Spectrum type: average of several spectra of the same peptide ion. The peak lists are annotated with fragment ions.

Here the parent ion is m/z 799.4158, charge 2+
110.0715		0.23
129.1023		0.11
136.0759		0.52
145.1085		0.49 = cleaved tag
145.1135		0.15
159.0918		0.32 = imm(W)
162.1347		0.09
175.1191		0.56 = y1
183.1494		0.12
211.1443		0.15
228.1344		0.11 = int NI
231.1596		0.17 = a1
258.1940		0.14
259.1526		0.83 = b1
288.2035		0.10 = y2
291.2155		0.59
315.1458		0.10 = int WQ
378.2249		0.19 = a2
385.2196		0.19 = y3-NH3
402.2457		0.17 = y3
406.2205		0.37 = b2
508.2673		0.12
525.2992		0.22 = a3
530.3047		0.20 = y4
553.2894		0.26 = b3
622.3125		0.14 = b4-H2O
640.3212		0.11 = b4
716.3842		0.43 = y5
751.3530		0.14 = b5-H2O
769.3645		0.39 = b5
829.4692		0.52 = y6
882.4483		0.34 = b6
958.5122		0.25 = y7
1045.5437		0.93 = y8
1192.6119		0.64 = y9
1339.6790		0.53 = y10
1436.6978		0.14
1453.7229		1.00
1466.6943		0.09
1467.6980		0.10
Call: [+144.1021]-NFFSELWQNIR
P(correct): 99%
Modifications: an iTRAQ 4-plex tag on the N-terminus; Formula: C72[13C]3H108N19[15N]O19; Calculated mass: 1596.8171 Da; Bonds covered: 10 of 10; Order not fixed by the main ion series: none

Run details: Sample organism: Plasmodium falciparum. Spectra were acquired by HCD fragmentation.